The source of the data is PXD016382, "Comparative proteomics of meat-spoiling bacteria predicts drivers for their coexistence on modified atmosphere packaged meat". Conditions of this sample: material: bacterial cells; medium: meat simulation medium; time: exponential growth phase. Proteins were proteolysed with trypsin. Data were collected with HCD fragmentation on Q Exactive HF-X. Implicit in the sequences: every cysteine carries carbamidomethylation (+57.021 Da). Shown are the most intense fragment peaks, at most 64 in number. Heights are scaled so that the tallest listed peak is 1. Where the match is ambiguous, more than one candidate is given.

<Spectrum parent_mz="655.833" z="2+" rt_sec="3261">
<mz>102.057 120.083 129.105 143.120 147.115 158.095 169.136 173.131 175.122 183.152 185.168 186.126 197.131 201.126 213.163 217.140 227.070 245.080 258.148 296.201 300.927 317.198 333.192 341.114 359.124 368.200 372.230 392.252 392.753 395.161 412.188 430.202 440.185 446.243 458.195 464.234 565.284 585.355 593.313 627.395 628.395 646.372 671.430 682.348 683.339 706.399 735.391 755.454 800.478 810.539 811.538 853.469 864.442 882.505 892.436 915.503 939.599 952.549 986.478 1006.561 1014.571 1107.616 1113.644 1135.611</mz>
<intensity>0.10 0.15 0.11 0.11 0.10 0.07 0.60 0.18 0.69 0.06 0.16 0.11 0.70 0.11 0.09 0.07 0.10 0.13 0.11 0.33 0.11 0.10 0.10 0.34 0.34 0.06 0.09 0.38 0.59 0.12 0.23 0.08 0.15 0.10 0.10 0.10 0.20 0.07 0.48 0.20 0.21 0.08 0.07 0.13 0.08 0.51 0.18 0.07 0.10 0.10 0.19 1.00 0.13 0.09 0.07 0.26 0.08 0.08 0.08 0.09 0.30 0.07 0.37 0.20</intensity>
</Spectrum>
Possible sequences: {"EN(deam)NVFIFEAAR": "98%"}
Elemental formula: C59H87N15O19; Theoretical neutral mass: 1309.6303 Da; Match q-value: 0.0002; Observed mass: 1309.651 Da; Residues whose order the peaks leave open: E1-N2
Fragment ions: {"102.057": "a1", "120.083": "immonium F", "158.095": "y1-NH3", "175.122": "y1", "227.070": "b2-H2O", "245.080": "b2", "317.198": "y3", "341.114": "b3-H2O", "359.124": "b3", "430.202": "a4", "440.185": "b4-H2O", "446.243": "y4", "458.195": "b4", "593.313": "y5", "706.399": "y6", "853.469": "y7"}